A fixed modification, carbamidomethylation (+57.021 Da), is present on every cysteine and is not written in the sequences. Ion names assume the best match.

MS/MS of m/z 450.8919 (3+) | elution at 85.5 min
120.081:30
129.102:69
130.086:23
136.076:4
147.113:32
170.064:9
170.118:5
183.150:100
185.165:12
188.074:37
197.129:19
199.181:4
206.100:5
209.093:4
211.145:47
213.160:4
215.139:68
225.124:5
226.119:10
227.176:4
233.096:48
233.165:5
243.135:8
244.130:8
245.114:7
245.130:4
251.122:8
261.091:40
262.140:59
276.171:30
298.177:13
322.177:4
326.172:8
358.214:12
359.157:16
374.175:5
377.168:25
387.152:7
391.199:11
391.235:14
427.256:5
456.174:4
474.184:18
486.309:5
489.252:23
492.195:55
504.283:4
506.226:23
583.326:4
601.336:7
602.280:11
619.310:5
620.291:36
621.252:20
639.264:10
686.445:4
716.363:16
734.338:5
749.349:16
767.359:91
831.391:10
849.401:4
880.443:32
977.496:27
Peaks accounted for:
- y1, 147.113
- y2, 262.140
- y3, 377.168
- y4, 492.195
- y5, 620.291
- y6, 767.359
- y7, 880.443
- y8, 977.496
- y8²⁺, 489.252
- b2, 261.091
- b3, 374.175
- y1-H2O, 129.102
- y1-NH3, 130.086
- y2-H2O, 244.130
- y2-NH3, 245.114
- y3-H2O, 359.157
- y4-H2O, 474.184
- y5-H2O, 602.280
- y6-H2O, 749.349
- a2, 233.096
- internal LP-CO, 183.150
- internal LP, 211.145
- internal EL-CO, 215.139
- internal EL-H2O, 225.124
- internal EL, 243.135
- internal FK, 276.171
- internal PIF, 358.214
- internal FKD, 391.199
- internal PIFK, 486.309
- internal IFKD, 504.283
- internal FKDD, 506.226
- internal PIFKD, 601.336
- internal PIFKDD, 716.363
- immonium F, 120.081
Best match: MELPIFKDDDK (confidence 0.99)
PTMs: none | Formula: C60H95N13O20S | Precursor mass error: +0.1 ppm | Intensity explained: 80% | Backbone bonds with an ion: 9 of 10 | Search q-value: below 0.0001 | Protein match: DegT/DnrJ/EryC1/StrS aminotransferase family protein (HMPREF0397_1958, D5RFH3) | Precursor neutral mass: 1349.654 Da | Residues the ladder does not order: M1-E2

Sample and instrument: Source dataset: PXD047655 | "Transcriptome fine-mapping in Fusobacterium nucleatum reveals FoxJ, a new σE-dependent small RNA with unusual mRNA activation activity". Organism of origin: Fusobacterium nucleatum subsp. nucleatum ATCC 23726. Recorded for this sample: strain: ATCC 23726; material: cells; genome: NZ_CP028109.1. Protease for the digest: trypsin. MS/MS on Orbitrap Fusion, fragmentation by HCD.